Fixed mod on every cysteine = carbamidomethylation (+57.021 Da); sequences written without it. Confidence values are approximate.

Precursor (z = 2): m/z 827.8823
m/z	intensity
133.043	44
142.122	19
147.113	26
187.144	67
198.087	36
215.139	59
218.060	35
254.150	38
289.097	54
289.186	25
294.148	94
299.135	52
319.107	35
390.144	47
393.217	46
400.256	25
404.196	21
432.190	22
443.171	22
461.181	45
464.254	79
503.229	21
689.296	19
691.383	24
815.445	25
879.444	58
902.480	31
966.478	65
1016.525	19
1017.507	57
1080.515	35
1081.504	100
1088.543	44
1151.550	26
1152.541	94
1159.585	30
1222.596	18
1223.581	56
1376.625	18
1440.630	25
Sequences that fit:
- ITGCAAN(+0.98)SGMNIAVM(+15.99)K (confident, 99%)
Molecular formula: C66H115N19O24S3
Share of listed intensity explained: 82%
Protein: C1q domain-containing protein (LOC127368403, A0A8C4E9R9)
Species: Dicentrarchus labrax
Peaks accounted for:
- 133.04: imm. C(cam)
- 147.11: y(1)
- 187.14: a(2)
- 215.14: b(2)
- 218.06: GC internal
- 254.15: b(3)-H2O
- 289.10: GCA internal
- 294.15: y(2)
- 319.11: TGC internal
- 390.14: TGCA internal
- 393.22: y(3)
- 400.26: y(4)-CH4SO
- 404.20: a(4)
- 432.19: b(4)
- 464.25: y(4)
- 503.23: b(5)
- 689.30: b(7)
- 691.38: y(6)
- 815.45: y(8)-CH4SO
- 879.44: y(8)
- 902.48: y(9)-CH4SO
- 966.48: y(9)
- 1017.51: y(10)-CH4SO
- 1081.50: y(10)
- 1088.54: y(11)-CH4SO
- 1152.54: y(11)
- 1159.59: y(12)-CH4SO
- 1223.58: y(12)
- 1376.63: y(14)-CH4SO
- 1440.63: y(14)

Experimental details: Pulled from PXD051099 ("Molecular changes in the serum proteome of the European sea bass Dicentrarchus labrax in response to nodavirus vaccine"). The analysed material came from Dicentrarchus labrax. The sample: material: blood serum. Protease: trypsin. Data were collected on Orbitrap Exploris 480.